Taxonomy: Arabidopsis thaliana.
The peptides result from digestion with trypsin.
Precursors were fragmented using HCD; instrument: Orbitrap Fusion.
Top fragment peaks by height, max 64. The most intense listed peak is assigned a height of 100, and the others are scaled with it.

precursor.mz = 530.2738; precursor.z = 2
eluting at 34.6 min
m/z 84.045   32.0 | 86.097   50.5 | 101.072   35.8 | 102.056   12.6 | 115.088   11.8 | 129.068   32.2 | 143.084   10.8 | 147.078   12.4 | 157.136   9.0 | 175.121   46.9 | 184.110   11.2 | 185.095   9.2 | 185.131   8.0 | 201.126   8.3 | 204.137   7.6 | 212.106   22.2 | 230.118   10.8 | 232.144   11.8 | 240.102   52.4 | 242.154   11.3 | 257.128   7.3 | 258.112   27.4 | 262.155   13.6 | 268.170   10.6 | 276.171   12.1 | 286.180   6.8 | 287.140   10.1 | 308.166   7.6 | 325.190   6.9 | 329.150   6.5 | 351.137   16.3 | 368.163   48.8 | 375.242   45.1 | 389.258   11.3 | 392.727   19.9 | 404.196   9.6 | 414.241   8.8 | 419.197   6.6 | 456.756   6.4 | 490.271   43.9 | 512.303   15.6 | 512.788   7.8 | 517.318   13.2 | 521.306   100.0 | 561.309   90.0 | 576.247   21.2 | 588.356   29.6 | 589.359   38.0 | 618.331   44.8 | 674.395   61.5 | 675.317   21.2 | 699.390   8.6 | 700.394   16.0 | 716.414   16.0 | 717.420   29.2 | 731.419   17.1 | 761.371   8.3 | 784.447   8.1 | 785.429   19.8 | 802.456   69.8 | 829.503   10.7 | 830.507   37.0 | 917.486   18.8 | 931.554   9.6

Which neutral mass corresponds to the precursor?
1058.533 Da = 2 × (m/z − 1.00728).

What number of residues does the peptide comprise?
Length: 9 residues.

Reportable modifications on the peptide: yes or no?
No modifications to list.

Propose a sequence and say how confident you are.
EQQLADLSR [very high]

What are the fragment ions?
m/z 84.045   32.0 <imm E-H2O> | 86.097   50.5 <imm L/I> | 101.072   35.8 <imm Q> | 102.056   12.6 <a1> | 115.088   11.8 <none> | 129.068   32.2 <none> | 143.084   10.8 <none> | 147.078   12.4 <none> | 157.136   9.0 <int. LA-CO> | 175.121   46.9 <y1> | 184.110   11.2 <none> | 185.095   9.2 <none> | 185.131   8.0 <int. LA> | 201.126   8.3 <int. LS> | 204.137   7.6 <none> | 212.106   22.2 <none> | 230.118   10.8 <a2> | 232.144   11.8 <none> | 240.102   52.4 <b2-H2O> | 242.154   11.3 <int. QL> | 257.128   7.3 <int. QQ> | 258.112   27.4 <b2> | 262.155   13.6 <y2> | 268.170   10.6 <none> | 276.171   12.1 <none> | 286.180   6.8 <none> | 287.140   10.1 <none> | 308.166   7.6 <none> | 325.190   6.9 <none> | 329.150   6.5 <none> | 351.137   16.3 <none> | 368.163   48.8 <b3-H2O> | 375.242   45.1 <y3> | 389.258   11.3 <none> | 392.727   19.9 <y7-H2O++> | 404.196   9.6 <none> | 414.241   8.8 <none> | 419.197   6.6 <none> | 456.756   6.4 <y8-H2O++> | 490.271   43.9 <y4> | 512.303   15.6 <none> | 512.788   7.8 <none> | 517.318   13.2 <none> | 521.306   100.0 <none> | 561.309   90.0 <y5> | 576.247   21.2 <none> | 588.356   29.6 <none> | 589.359   38.0 <none> | 618.331   44.8 <none> | 674.395   61.5 <y6> | 675.317   21.2 <none> | 699.390   8.6 <none> | 700.394   16.0 <none> | 716.414   16.0 <none> | 717.420   29.2 <none> | 731.419   17.1 <none> | 761.371   8.3 <none> | 784.447   8.1 <y7-H2O> | 785.429   19.8 <y7-NH3> | 802.456   69.8 <y7> | 829.503   10.7 <none> | 830.507   37.0 <none> | 917.486   18.8 <none> | 931.554   9.6 <none>

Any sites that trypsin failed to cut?
None were missed.